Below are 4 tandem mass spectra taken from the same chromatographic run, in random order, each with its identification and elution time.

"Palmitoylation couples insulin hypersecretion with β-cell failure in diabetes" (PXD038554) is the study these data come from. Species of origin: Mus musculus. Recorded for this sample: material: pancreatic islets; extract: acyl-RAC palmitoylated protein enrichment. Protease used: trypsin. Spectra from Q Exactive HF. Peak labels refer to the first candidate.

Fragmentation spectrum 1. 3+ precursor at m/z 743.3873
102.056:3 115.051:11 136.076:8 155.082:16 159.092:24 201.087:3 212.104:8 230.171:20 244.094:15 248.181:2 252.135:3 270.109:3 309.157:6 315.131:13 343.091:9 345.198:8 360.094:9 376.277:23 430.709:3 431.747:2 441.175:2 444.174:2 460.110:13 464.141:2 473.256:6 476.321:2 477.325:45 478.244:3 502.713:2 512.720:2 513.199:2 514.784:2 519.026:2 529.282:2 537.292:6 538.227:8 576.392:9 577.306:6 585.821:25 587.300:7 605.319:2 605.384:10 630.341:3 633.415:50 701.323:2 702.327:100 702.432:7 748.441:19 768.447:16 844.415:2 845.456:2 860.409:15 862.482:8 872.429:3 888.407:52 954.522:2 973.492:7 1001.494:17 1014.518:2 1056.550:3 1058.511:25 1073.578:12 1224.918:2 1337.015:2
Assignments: {"155.08": "internal GP", "159.09": "immonium W", "212.10": "internal PN", "230.17": "whole tag", "252.14": "internal GPP", "309.16": "internal PPN", "345.20": "b1", "376.28": "y1", "431.75": "y6 2+", "441.18": "internal PNNN[+0.9840]", "473.26": "b2", "477.33": "y2", "537.29": "y8 2+", "538.23": "internal PPNNN[+0.9840]", "576.39": "y3", "577.31": "y9-NH3 2+", "585.82": "y9 2+", "587.30": "b3", "633.42": "y4", "702.33": "b4", "748.44": "y5", "845.46": "y6-NH3", "860.41": "a5", "862.48": "y6", "888.41": "b5", "973.49": "a6", "1001.49": "b6", "1056.55": "y8-NH3", "1058.51": "b7", "1073.58": "y8"}
First choice: [+229.1629]-DQNDWIGPPNNN[+0.9840]GVTK[+229.1629] [99%]
Eluted at 130.7 min

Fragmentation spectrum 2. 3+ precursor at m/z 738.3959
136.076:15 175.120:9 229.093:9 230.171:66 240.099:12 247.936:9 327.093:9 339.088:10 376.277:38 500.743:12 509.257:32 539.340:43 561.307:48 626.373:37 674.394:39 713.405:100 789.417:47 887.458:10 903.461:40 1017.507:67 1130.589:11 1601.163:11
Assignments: {"136.08": "immonium Y", "229.09": "internal NN", "230.17": "whole tag", "376.28": "y1", "539.34": "y2", "561.31": "b3", "626.37": "y3", "674.39": "b4", "713.41": "y4", "789.42": "b5", "903.46": "b6", "1017.51": "b7", "1130.59": "b8"}
First choice: [+229.1629]-TTEIDNNIEQISSYK[+229.1629] [99%]
Eluted at 149.6 min

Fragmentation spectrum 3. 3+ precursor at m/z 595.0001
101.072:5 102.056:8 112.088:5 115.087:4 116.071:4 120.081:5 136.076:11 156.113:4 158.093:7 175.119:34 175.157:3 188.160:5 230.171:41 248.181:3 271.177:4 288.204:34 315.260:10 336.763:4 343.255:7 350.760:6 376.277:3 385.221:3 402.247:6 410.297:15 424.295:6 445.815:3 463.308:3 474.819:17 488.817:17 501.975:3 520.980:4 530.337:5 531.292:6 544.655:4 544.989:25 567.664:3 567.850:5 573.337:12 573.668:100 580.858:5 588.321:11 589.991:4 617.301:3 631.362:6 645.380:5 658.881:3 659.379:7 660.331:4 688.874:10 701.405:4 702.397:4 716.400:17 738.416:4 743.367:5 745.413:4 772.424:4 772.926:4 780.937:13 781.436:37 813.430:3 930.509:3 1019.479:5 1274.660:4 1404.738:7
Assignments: {"102.06": "immonium E", "112.09": "immonium R-NH3", "120.08": "immonium F", "158.09": "y1-NH3", "175.12": "y1", "230.17": "whole tag", "271.18": "y2-NH3", "288.20": "y2", "315.26": "a1", "343.26": "b1", "350.76": "b2 2+", "385.22": "y3-NH3", "402.25": "y3", "424.30": "b3 2+", "488.82": "b4 2+", "531.29": "y4", "573.67": "prec-CH4SO 3+", "660.33": "y5", "743.37": "y6-CH4SO", "1019.48": "y8-CH4SO"}
First choice: [+229.1629]-IK[+229.1629]FEM[+15.9949]EQ[+0.9840]NLR [98%]
Eluted at 107.0 min

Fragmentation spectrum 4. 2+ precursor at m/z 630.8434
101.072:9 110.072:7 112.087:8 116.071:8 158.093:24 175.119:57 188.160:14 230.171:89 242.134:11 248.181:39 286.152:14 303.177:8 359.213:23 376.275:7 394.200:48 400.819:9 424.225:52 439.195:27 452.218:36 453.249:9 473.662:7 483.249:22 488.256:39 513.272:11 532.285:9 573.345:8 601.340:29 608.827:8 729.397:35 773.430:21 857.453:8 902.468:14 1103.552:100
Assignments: {"101.07": "immonium Q", "112.09": "immonium R-NH3", "158.09": "y1-NH3", "175.12": "y1", "230.17": "whole tag", "286.15": "y3-NH3", "303.18": "y3", "359.21": "b1", "488.26": "b2", "532.29": "y5", "573.35": "a3", "601.34": "b3", "729.40": "b4", "773.43": "y7", "857.45": "b5", "902.47": "y8"}
First choice: [+229.1629]-EELQQTAGR [99%]
Eluted at 42.9 min